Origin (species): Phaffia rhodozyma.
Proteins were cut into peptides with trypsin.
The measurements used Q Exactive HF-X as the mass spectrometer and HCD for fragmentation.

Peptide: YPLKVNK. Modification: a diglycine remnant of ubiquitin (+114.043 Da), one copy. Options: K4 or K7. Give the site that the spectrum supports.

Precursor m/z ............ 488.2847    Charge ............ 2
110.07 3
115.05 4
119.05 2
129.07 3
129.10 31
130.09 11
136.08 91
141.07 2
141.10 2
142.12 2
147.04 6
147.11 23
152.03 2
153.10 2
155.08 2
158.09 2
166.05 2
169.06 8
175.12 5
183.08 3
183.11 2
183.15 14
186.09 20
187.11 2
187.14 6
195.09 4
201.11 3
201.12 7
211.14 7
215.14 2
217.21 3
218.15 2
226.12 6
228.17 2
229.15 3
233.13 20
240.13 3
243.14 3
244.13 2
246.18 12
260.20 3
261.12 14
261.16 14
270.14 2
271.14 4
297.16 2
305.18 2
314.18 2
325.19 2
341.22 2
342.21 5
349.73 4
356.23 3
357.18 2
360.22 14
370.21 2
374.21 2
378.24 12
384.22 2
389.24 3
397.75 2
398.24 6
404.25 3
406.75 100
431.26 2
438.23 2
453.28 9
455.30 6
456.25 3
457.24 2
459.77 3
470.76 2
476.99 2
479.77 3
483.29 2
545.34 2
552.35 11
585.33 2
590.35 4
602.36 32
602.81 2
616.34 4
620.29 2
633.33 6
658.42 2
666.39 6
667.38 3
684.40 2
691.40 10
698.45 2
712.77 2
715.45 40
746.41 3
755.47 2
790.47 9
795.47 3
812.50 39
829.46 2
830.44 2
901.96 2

Checked against y1+ at 147.11, y3+ at 360.22 and b4+ at 616.34: K4 fits, no fit for K7. K4 is the site: YPLK[+114.0429]VNK.

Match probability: 0.99
Fragment matches:
y1+ 147.11
y2+ 261.16
y3+ 360.22
y4+ 602.36
y5+ 715.45
y6+ 812.50
y6++ 406.75
b2+ 261.12
b3+ 374.21
b4+ 616.34
b6+ 829.46
y1-H2O+ 129.10
y1-NH3+ 130.09
y2-H2O+ 243.14
y2-NH3+ 244.13
y3-H2O+ 342.21
y4-NH3+ 585.33
y6-NH3+ 795.47
y6-NH3++ 398.24
a2+ 233.13
precursor-NH3++ 479.77
internal-PL-CO 183.15
internal-PL 211.14
internal-LK[+114.0429] 356.23
internal-PLK[+114.0429] 453.28
internal-LK[+114.0429]V 455.30
internal-K[+114.0429]VN 456.25
internal-PLK[+114.0429]V 552.35
internal-PLK[+114.0429]VN 666.39
imm. Y 136.08